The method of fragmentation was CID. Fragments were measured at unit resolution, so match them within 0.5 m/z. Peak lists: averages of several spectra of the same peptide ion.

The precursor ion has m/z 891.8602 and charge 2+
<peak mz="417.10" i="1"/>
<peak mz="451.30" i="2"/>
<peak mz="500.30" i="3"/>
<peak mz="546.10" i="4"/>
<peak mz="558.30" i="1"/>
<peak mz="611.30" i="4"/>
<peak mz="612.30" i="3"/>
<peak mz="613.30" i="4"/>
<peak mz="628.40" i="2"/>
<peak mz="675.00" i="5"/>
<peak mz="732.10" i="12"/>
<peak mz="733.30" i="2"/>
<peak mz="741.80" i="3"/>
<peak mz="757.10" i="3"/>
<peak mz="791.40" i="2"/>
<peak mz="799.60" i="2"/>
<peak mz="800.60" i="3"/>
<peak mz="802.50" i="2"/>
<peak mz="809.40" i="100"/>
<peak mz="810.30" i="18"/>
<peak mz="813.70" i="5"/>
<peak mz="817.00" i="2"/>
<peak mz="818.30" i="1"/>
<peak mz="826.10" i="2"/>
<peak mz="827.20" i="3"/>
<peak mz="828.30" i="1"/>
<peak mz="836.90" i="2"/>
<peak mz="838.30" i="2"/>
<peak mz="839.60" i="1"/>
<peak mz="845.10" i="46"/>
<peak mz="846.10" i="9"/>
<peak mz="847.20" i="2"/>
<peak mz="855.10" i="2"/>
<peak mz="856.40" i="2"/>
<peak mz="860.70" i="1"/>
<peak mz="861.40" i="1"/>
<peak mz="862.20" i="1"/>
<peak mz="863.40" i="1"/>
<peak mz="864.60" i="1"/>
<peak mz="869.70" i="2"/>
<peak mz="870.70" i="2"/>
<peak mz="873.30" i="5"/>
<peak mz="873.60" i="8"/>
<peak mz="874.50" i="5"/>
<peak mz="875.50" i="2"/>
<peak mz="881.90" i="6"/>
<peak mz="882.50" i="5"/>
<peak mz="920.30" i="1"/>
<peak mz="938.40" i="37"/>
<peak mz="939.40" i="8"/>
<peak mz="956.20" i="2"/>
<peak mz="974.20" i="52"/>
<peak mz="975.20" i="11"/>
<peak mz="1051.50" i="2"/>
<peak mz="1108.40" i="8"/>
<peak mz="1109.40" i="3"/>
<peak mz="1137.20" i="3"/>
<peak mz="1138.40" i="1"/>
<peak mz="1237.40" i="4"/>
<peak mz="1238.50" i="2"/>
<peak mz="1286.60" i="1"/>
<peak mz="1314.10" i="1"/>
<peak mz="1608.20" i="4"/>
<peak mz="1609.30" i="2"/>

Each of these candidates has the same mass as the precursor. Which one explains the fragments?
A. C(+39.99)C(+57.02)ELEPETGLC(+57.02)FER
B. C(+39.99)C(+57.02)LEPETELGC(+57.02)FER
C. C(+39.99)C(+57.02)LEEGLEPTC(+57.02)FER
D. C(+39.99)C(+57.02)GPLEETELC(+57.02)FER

Answer: C

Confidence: 99%
Labelled peaks:
y3	451.30
b4	546.10
y4	611.30
b5	675.00
b6	732.10
y6	809.40
y6 isotope	810.30
b7-H2O	827.20
b7-H2O isotope	828.30
b7	845.10
b7 isotope	846.10
y7	938.40
y7 isotope	939.40
b8	974.20
b8 isotope	975.20
y9	1108.40
y9 isotope	1109.40
y10	1237.40
y10 isotope	1238.50